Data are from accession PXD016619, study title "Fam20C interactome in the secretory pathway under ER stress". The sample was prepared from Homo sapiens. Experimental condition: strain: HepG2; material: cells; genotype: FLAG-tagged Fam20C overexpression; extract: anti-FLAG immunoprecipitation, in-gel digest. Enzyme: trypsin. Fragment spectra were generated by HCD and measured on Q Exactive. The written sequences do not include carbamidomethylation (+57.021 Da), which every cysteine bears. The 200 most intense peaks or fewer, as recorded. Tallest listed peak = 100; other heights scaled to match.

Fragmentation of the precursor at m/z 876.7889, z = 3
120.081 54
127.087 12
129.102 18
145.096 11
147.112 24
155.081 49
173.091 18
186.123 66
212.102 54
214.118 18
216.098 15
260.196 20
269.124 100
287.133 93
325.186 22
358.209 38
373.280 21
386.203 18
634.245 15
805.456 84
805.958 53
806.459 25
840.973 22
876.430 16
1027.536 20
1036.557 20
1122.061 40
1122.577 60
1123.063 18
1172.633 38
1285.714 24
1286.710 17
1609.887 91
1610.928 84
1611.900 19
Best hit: ATNVGDEGGFAPNILENKEGLELLK
Estimated probability: 90%
Not ruled out: n/a
Chemical formula: C115H186N30O40
Theoretical neutral mass: 2627.3443 Da
Precursor mass error: +0.2 ppm
Backbone bonds with an ion: 10 of 24
Protein: Alpha-enolase (ENO1, P06733)
Residues: 204-228
Neutral mass: 2627.345 Da
Termini: one end was not made by the enzyme
Stretches of unproven order: A1-T2, G5-F10, P12-I14, E16-E22
Annotated peaks: 269.124 b3-H2O | 287.133 b3 | 1609.887 y14 | 805.456 y14++ | 186.123 int. NV-CO | 120.081 imm F | 212.102 int. PN | 805.958 y14++ isotope | 155.081 b2-H2O | 1122.061 y21++ | 358.209 a4 | 1172.633 y10 | 806.459 y14++ 2nd isotope | 1285.714 y11 | 147.112 y1 | 325.186 int. PNI | 840.973 y15++ | 373.280 y3 | 260.196 y2 | 1027.536 y19-NH3++ | 173.091 b2 | 214.118 int. NV | 129.102 y1-H2O | 386.203 b4 | 1286.710 y11 isotope | 216.098 int. TN | 145.096 a2